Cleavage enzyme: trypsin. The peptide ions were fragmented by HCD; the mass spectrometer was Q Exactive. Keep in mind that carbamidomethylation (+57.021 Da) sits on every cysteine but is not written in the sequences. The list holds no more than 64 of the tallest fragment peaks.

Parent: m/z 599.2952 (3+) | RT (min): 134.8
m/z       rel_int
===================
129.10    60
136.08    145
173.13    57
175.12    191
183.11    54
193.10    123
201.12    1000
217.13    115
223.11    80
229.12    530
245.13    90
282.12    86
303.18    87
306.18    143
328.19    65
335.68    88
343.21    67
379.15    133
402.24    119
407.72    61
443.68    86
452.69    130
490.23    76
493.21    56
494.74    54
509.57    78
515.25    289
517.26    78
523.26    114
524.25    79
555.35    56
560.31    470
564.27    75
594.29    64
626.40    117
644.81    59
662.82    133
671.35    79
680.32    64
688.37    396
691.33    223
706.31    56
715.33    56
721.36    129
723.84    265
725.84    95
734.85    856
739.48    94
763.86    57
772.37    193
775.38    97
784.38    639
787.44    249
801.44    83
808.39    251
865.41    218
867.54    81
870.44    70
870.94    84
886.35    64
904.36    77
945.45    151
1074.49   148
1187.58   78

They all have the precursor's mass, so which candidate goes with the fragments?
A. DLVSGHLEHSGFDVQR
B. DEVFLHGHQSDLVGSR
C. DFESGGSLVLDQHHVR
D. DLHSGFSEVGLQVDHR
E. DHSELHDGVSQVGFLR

Option A, DLVSGHLEHSGFDVQR.

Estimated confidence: almost certain, 99%
Ion assignments: 175.12 -> y1+; 201.12 -> a2+; 229.12 -> b2+; 282.12 -> int(SGH); 303.18 -> y2+; 328.19 -> b3+; 402.24 -> y3+; 490.23 -> y13+++; 494.74 -> b9++; 523.26 -> y14+++; 594.29 -> y10++; 662.82 -> y11++; 691.33 -> y12++; 721.36 -> y6+; 725.84 -> y13-H2O++; 734.85 -> y13++; 775.38 -> y14-H2O++; 784.38 -> y14++; 808.39 -> y7+; 945.45 -> y8+; 1074.49 -> y9+; 1187.58 -> y10+
Probably co-isolated: SATAGALAVIPAR (2+), giving 343.21 -> y3+; 555.35 -> y5+; 626.40 -> y6+; 739.48 -> y7+; 867.54 -> y9+